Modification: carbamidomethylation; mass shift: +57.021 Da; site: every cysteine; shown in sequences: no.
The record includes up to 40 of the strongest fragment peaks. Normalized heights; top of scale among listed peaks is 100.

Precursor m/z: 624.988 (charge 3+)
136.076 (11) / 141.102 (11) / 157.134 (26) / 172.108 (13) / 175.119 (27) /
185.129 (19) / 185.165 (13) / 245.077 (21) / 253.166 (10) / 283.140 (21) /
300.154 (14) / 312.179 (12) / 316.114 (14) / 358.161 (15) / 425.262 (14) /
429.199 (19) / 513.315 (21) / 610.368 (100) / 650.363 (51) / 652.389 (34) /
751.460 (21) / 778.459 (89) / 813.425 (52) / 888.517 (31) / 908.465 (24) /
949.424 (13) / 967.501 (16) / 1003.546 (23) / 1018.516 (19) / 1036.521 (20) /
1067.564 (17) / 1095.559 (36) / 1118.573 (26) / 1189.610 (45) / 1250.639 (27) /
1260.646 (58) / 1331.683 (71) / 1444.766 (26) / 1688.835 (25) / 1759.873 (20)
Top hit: IADELAAADDHVQVLHR [confident, 99%]
Modifications: none
Formula: C80H129N25O27
Matched intensity: 50%
Cleavages seen: 15 of 16
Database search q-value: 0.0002
Protein: Undecaprenyl-phosphate mannosyltransferase (SRIMR7_01155, A0ABY3YS72)
Location: 58-74
Measured neutral mass: 1871.942 Da
Labelled peaks:
y1: 175.119
y2: 312.179
y3: 425.262
y5: 652.389
y6: 751.460
y7: 888.517
y8: 1003.546
y9: 1118.573
y10: 1189.610
y11: 1260.646
y12: 1331.683
y13: 1444.766
y15: 1688.835
y16: 1759.873
b2: 185.129
b3: 300.154
b4: 429.199
a2: 157.134
internal-DE: 245.077
internal-ADE: 316.114
internal-DEL: 358.161

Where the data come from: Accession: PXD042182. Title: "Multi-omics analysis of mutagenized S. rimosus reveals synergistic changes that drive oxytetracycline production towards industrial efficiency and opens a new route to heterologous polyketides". This one is from Streptomyces rimosus subsp. rimosus. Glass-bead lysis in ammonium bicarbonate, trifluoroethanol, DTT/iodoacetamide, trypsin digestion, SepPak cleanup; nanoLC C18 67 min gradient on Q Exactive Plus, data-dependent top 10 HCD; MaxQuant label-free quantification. Sample details: material: cells. Digest: trypsin. These are deconvoluted peaks, so an ion of higher charge, the precursor included, can appear at its 1+ m/z.